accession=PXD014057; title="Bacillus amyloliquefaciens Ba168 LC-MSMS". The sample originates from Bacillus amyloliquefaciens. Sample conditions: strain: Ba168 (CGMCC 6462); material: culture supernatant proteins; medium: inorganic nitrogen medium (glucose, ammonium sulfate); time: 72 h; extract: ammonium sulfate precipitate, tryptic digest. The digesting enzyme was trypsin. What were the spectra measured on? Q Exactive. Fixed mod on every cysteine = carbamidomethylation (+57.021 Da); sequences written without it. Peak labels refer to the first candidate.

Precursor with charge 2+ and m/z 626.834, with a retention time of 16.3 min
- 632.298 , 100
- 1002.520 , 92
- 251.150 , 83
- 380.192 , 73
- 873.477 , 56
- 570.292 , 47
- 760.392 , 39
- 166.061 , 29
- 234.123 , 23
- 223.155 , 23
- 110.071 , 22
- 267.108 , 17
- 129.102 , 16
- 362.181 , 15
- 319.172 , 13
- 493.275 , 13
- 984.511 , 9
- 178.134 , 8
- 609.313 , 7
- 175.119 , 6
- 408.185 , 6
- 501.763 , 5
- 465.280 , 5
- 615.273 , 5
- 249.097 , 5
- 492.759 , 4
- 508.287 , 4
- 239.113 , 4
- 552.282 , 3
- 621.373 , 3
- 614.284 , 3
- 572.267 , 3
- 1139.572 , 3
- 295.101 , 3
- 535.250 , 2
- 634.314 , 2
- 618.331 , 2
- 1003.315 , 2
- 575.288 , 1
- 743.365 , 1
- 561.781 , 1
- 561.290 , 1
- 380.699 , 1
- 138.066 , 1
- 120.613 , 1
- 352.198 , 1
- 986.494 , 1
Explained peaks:
175.119  y1 +R
319.172  y3 +GS
535.250  y5 +SE
632.298  y6 +P
760.392  y7 +K
380.699  y7^2
873.477  y8 +L
1002.520  y9 +E
501.763  y9^2
1139.572  y10 +H
570.292  y10^2
251.150  b2 +LH
380.192  b3 +E
493.275  b4 +L
621.373  b5 +K
614.284  y6-H2O
615.273  y6-NH3
743.365  y7-NH3
984.511  y9-H2O
492.759  y9-H2O^2
561.290  y10-H2O^2
561.781  y10-NH3^2
362.181  b3-H2O
223.155  a2
352.198  a3
465.280  a4
239.113  internal HE-CO
249.097  internal HE-H2O
267.108  internal HE
508.287  internal HELK
110.071  imm. H
Best match: LHELKPSEGSR
Estimated confidence: 99%
Runners-up: none
Molecular formula: C53H89N17O18
Share of listed intensity explained: 86%
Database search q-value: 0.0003
Species: Bacillus amyloliquefaciens
Observed mass: 1251.653 Da